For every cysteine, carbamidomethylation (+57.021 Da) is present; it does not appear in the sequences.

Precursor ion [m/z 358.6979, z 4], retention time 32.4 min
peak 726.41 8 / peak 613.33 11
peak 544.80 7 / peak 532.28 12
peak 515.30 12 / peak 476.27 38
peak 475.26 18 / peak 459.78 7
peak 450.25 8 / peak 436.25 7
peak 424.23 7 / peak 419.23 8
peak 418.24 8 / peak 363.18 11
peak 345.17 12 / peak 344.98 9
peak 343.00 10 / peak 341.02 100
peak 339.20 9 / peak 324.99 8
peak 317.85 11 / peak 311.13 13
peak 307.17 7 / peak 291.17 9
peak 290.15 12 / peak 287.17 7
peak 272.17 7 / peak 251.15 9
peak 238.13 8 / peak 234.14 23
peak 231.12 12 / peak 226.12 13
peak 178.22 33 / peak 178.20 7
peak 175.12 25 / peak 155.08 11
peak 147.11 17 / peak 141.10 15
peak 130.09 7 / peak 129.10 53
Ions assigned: 147.11: y1 +K; 234.14: y2 +S; 363.18: y3 +E; 476.27: y4 +I; 613.33: y5 +H; 307.17: y5^2; 726.41: y6 +L; 317.85: y8^3 +PQ; 544.80: y9^2 +H; 129.10: y1-18; 130.09: y1-17; 345.17: y3-18; 419.23: y7-17^2; 339.20: int(PQL)
Top candidate: TK[+114.0429]HPQLHIESK, very high, 99%
Modified residues: a diglycine remnant of ubiquitin on K2
Error: -0.4 ppm
Share of listed intensity explained: 37%
Observed mass: 1430.762 Da

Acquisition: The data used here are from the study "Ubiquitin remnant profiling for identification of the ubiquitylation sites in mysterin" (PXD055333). Source organism: Homo sapiens. Recorded for this sample: strain: HEK293T; material: cells; genotype: mysterin RING finger mutant (H4014N) overexpression; extract: K-ε-GG ubiquitin remnant peptide enrichment. Enzymatic digestion was performed using trypsin. The mass spectrometer used was Orbitrap Fusion Lumos, with HCD as the fragmentation method.